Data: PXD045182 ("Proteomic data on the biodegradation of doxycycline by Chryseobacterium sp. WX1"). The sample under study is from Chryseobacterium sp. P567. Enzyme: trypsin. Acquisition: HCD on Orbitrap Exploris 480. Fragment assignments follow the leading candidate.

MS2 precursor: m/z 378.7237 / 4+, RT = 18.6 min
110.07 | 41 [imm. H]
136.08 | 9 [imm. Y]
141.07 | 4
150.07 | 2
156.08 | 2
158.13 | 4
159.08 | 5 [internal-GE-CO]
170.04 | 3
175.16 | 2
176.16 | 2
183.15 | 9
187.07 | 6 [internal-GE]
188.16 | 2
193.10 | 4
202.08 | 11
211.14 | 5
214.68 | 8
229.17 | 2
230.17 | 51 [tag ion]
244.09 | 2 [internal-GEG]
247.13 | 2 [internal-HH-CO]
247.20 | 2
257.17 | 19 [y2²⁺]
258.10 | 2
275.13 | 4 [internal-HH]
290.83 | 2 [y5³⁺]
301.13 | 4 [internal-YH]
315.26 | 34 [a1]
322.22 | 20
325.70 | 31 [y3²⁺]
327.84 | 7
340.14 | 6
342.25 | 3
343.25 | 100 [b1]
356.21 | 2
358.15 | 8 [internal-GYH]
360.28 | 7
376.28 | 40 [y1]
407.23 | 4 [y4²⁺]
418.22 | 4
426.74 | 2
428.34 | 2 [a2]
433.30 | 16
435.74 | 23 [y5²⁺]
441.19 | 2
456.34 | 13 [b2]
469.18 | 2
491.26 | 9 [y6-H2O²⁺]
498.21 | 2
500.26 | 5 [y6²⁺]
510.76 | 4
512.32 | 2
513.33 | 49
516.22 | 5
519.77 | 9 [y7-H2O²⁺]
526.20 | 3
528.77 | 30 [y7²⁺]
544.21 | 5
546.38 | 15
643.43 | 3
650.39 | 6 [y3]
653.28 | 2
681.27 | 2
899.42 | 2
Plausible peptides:
  (tmt)-IIGEGYHHK(tmt), 0.99
Chemical formula: C64[13C]8H112N16[15N]2O17; Explained intensity: 67%; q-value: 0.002